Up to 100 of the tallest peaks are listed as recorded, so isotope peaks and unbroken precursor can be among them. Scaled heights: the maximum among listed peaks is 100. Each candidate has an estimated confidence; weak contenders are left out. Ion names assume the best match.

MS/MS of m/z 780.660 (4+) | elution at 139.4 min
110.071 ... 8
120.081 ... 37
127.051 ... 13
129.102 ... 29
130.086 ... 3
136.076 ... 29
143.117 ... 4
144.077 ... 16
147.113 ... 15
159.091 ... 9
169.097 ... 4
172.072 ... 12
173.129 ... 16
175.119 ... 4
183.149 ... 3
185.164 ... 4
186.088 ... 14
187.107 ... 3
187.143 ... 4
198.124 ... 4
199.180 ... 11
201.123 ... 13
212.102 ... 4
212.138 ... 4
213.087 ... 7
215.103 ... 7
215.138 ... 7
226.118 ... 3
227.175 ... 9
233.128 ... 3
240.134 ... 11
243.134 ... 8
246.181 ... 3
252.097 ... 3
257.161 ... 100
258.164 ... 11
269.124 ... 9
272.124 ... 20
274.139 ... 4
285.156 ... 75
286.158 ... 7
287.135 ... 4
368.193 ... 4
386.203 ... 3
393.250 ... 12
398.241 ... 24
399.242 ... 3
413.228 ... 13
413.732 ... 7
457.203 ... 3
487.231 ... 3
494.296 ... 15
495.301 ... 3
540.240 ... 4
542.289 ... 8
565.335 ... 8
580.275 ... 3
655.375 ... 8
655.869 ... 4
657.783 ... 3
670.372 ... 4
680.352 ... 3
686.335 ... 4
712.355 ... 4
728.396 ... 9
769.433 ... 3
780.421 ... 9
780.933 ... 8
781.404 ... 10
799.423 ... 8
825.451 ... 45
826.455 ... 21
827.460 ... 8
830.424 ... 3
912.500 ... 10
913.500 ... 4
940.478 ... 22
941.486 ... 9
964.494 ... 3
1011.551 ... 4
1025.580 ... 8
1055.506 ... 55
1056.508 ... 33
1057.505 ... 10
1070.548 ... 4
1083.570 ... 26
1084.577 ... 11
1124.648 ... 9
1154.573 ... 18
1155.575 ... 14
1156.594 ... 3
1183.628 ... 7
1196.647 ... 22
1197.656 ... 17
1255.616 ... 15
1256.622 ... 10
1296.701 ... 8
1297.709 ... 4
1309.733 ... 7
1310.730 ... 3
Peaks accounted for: y1 at 147.113 | y2 at 246.181 | y3 at 393.250 | y4 at 494.296 | y5 at 565.335 | y6 at 728.396 | y7 at 825.451 | y7²⁺ at 413.228 | y8 at 940.478 | y9 at 1055.506 | y10 at 1154.573 | y11 at 1255.616 | b1 at 172.072 | b2 at 285.156 | b3 at 398.241 | b9 at 1083.570 | b9²⁺ at 542.289 | b10 at 1196.647 | b11 at 1309.733 | b11²⁺ at 655.375 | y1-H2O at 129.102 | y1-NH3 at 130.086 | a1 at 144.077 | a2 at 257.161 | TV-CO internal at 173.129 | GQ internal at 186.088 | DV-CO internal at 187.107 | II-CO internal at 199.180 | TV internal at 201.123 | DP internal at 213.087 | DV internal at 215.103 | LE-CO internal at 215.138 | II internal at 227.175 | LE internal at 243.134 | GQT-H2O internal at 269.124 | VGD internal at 272.124 | GQT internal at 287.135 | VGQT internal at 386.203 | PYATF internal at 580.275 | F immonium at 120.081 | Y immonium at 136.076 | a2 13C at 258.164 | b2 13C at 286.158 | b3 13C at 399.242 | y7²⁺ 13C at 413.732 | y4 13C at 495.301 | y7 13C at 826.455 | y7 13C2 at 827.460 | y8 13C at 941.486 | y9 13C at 1056.508 | y9 13C2 at 1057.505 | b9 13C at 1084.577 | y10 13C at 1155.575 | b10 13C at 1197.656 | y11 13C at 1256.622 | b11 13C at 1310.730
Peptide call: (+57.02)-NIILEEGKEILVGDVGQTVDDPYATFVK [strong, 85%]
Modifications: carbamidomethylation on the N-terminus; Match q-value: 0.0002; From protein: Cofilin-1 (CFL1, P23528); Residues: 46-73; Taxon: Homo sapiens; Precursor neutral mass: 3118.611 Da

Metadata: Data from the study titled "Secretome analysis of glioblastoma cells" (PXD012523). Sample source (organism): Homo sapiens. The study asks which proteins glioblastoma cells secrete under hypoxia in a PERK-dependent way. Conditioned serum-free media from LN308 cells were collected after 72 h under hypoxia or normoxia, with or without the PERK inhibitor GSK2606414, and analysed by label-free shotgun proteomics. Recorded for this sample: strain: LN308 glioblastoma cell line; material: conditioned medium (secretome); medium: serum-free DMEM; extract: ethanol-precipitated proteins, tryptic digest. For digestion, trypsin was used. These are HCD spectra acquired on Q Exactive.